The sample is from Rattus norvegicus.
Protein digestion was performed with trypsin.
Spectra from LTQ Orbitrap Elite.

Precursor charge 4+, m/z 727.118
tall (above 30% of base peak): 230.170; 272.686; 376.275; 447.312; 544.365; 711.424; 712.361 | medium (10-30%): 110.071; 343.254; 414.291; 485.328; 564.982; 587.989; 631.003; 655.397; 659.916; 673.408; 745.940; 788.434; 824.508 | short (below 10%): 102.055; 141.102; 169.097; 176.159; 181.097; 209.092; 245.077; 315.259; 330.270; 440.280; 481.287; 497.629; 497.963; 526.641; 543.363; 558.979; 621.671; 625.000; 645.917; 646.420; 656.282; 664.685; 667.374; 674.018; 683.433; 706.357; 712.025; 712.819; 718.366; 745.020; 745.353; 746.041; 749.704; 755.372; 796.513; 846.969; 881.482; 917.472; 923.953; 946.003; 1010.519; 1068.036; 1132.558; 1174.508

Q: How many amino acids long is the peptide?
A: It contains 20 residues.

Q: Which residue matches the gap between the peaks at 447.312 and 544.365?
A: The gap amounts to 97.053; the matching residue is proline (P) at residue mass 97.053.

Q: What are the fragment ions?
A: y1 = 376.28, y2 = 447.31, y3 = 544.37, y3++ = 272.69, y4 = 673.41, y5 = 788.43, y6 = 917.47, b1 = 343.25, b2 = 414.29, b3 = 485.33, b5 = 711.42, b6 = 824.51, b7++ = 481.29, b8++ = 659.92, b8+++ = 440.28, b10++ = 745.94, b10+++ = 497.63, b11+++ = 526.64, b12++ = 846.97, b12+++ = 564.98, b16+++ = 745.02, y4-H2O = 655.40, y13-H3PO4++ = 923.95, b13-H3PO4++ = 881.48, b14-H3PO4++ = 946.00, b15-H3PO4++ = 1010.52, b16-H3PO4++ = 1068.04, b17-H3PO4++ = 1132.56, a1 = 315.26, a5 = 683.43, a6 = 796.51, int. AP-CO = 141.10, int. AP = 169.10, int. ED = 245.08, int. HK[TMT6plex]GD = 667.37, imm. E = 102.06, imm. H = 110.07, cleaved tag = 230.17, b10+++ isotope = 497.96, b16+++ isotope = 745.35

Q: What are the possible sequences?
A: [TMT6plex]-IAAPELHK[TMT6plex]GDSDS[Phospho]EEDEPAK[TMT6plex]
Certainty: 85%
Other candidates: [TMT6plex]-IAAPELHK[TMT6plex]GDS[Phospho]DSEEDEPAK[TMT6plex] [15%]
Positional isomers that this scan does not fully resolve.

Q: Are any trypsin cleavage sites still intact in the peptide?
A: 1 skipped, after K8.

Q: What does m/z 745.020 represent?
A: You are looking at b16+++ at m/z 745.020, which corresponds to the first 16 residues (IAAPELHKGDSDSEED), charge 3+.

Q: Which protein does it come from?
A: Papillary renal cell carcinoma (Translocation-associated) (Predicted) (Prcc, A0A9K3Y8G4), residues 145 to 164.

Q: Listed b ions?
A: b1, b2, b3, b5, b6, b7, b8, b10, b11, b12 and b16.